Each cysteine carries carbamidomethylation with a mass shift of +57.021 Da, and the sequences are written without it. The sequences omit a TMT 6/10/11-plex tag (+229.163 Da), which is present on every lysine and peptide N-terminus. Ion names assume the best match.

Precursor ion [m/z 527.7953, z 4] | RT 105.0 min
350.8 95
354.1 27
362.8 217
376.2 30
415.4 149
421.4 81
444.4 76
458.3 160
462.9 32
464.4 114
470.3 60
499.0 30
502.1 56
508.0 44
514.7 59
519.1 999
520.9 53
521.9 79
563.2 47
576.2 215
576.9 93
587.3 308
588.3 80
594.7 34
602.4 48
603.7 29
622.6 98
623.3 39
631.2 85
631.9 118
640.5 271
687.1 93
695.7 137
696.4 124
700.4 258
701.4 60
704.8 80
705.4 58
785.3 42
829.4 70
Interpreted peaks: 376.2 y(1)+ | 362.8 y(4)++ | 444.4 y(5)++ | 576.2 y(7)++ | 640.5 y(8)++ | 704.8 y(9)++ | 587.3 b(3)+ | 700.4 b(4)+ | 829.4 b(5)+ | 350.8 b(4)++ or y(6)+++ | 588.3 b(3)+ iso1 | 701.4 b(4)+ iso1
Suggested sequence: FPLIEQTYYPNHK, near certain, 99%
Molecular formula: C95[13C]8H152N20[15N]2O25
Mass error: +0.6 ppm
Explained intensity: 37%
Bonds covered: 7 of 12
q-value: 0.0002
Species: Homo sapiens
Order not fixed by the main ion series: F1-L3, T7-Y8, P10-H12

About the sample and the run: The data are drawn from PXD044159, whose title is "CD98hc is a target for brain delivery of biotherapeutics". The analysed material came from Homo sapiens. Brain capillaries lysed in DDM buffer, sonicated, reduced/alkylated, TCA-precipitated, LysC/trypsin digested, TMT 10-plex labelled, pooled, high-pH reversed-phase fractionated into 8 fractions; LC-MS2/MS3 on Orbitrap Fusion. Cleavage enzyme: trypsin. Instrument: Orbitrap Fusion (fragmentation by CID). Low-resolution MS/MS; allow 0.5 m/z on fragment masses.